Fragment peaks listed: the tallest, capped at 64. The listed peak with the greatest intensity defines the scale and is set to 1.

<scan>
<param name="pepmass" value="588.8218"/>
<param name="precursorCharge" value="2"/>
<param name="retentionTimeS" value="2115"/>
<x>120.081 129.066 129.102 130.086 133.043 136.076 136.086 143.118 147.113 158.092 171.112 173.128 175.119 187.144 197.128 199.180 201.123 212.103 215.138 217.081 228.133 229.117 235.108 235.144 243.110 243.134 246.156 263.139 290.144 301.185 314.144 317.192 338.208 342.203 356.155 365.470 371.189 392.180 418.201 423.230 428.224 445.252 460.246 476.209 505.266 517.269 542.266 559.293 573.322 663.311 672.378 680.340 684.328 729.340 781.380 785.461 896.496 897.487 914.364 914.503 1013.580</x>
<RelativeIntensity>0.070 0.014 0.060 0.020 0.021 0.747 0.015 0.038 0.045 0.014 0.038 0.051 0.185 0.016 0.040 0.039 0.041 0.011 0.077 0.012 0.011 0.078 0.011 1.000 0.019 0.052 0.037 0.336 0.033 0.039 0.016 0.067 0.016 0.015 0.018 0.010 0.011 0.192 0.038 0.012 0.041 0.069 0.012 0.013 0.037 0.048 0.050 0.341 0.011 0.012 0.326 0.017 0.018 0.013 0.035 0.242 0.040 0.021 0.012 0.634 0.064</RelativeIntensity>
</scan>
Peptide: YVELINQAAR 0.99
PTMs: none
Bond coverage: 9 of 9
Source protein: Angiotensin-converting enzyme (ACE, P12821)
Protein positions: 805-814
Peak annotations:
- immonium Y, 136.076
- y1-NH3, 158.092
- y1, 175.119
- internal-VE-CO, 201.123
- internal-EL-CO, 215.138
- internal-IN, 228.133
- internal-VE, 229.117
- a2, 235.144
- internal-NQ, 243.110
- internal-EL, 243.134
- y2, 246.156
- b2, 263.139
- internal-NQA, 314.144
- y3, 317.192
- internal-VEL, 342.203
- b3, 392.180
- y4-NH3, 428.224
- y4, 445.252
- b4, 505.266
- y5-NH3, 542.266
- y5, 559.293
- y6, 672.378
- y7, 785.461
- y8-H2O, 896.496
- y8, 914.503
- y9, 1013.580

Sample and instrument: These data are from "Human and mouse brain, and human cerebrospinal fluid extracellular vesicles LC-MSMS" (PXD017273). Species in the dataset: Homo sapiens and Mus musculus. Sample conditions: material: cerebrospinal fluid extracellular vesicles; extract: phosphatidylserine affinity capture (MagCapture), in-gel digestion. Protein digestion was performed with trypsin. The peptide ions were fragmented by HCD; the mass spectrometer was Q Exactive HF.